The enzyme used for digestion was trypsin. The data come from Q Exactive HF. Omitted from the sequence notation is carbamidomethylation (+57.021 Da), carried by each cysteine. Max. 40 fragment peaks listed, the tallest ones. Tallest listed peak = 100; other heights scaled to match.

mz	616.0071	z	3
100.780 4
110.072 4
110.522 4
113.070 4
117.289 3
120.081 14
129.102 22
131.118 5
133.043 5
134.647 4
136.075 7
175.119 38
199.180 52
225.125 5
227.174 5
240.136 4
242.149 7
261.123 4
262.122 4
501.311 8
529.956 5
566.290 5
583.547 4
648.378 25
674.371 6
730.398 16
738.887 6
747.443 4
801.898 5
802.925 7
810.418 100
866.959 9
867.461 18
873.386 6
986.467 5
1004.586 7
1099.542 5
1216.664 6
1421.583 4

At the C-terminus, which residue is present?
Residue: arginine (R).

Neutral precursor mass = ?
The expression (m/z − 1.00728) × 3 evaluates to 1844.999 Da.

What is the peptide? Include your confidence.
LICSRPDSGLVFNVLR (0.99)

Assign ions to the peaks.
y1 175.119 | y4 501.311 | y5 648.378 | y6 747.443 | y9 1004.586 | y11 1216.664 | y13++ 730.398 | y14++ 810.418 | y15++ 866.959 | b2 227.174 | b9 986.467 | b10 1099.542 | y14-NH3++ 801.898 | a2 199.180 | Imm-F 120.081 | Imm-C(cam) 133.043 | y15++ iso1 867.461

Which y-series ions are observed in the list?
y1, y4, y5, y6, y9, y11, y13, y14 and y15.

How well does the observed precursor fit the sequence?
The theoretical value, m/z 616.0050, yields a relative error of +3.5 ppm.